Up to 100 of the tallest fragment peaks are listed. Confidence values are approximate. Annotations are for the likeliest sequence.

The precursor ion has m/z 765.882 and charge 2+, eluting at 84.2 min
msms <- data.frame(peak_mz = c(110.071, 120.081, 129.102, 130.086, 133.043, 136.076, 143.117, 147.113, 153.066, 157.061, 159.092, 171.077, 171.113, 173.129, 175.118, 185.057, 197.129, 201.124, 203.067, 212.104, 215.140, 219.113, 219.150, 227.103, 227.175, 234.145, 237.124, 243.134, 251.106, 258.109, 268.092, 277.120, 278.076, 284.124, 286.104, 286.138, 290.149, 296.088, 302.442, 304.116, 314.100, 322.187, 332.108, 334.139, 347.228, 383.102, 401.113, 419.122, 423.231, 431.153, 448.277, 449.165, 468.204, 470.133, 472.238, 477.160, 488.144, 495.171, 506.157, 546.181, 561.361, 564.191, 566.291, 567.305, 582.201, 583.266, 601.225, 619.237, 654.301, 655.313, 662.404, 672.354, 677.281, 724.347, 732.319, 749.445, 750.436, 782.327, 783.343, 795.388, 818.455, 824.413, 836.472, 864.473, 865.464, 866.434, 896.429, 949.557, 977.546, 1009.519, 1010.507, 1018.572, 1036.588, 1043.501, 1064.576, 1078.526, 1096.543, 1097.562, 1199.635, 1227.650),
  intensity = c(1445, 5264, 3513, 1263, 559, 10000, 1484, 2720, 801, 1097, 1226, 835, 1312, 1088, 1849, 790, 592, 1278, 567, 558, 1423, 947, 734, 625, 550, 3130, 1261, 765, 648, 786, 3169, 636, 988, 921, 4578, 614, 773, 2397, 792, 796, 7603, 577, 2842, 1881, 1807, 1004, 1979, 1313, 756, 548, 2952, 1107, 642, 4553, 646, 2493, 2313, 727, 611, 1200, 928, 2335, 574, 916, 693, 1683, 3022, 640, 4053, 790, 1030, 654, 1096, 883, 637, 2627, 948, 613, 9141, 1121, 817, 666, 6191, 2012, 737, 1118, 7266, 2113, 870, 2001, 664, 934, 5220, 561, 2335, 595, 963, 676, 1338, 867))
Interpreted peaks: 129.10: y1-H2O, 130.09: y1-NH3, 136.08: immonium Y, 147.11: y1, 185.06: b2-H2O, 203.07: b2, 234.15: y2, 304.12: a3, 314.10: b3-H2O, 332.11: b3, 347.23: y3, 448.28: y4, 477.16: b4-H2O, 495.17: b4, 561.36: y5, 564.19: b5-H2O, 582.20: b5, 662.40: y6, 677.28: b6-H2O, 749.45: y7, 782.33: b7, 818.46: y8-H2O, 836.47: y8, 949.56: y9, 1018.57: y10-H2O, 1036.59: y10
Candidates, best first:
#1 DST[Formyl]YSLSSTLTLSK (85%)
Calculated monoisotopic mass: 1529.7461 Da
Explained intensity: 38%
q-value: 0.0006
Order not shown by the fragments: D1-S2

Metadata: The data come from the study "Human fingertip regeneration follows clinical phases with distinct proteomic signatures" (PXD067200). Derived from Homo sapiens. Sample conditions: material: wound fluid; clinical group: fingertip amputation wound; treatment: silicone finger cap. enzyme=trypsin. Instrument = Q Exactive HF.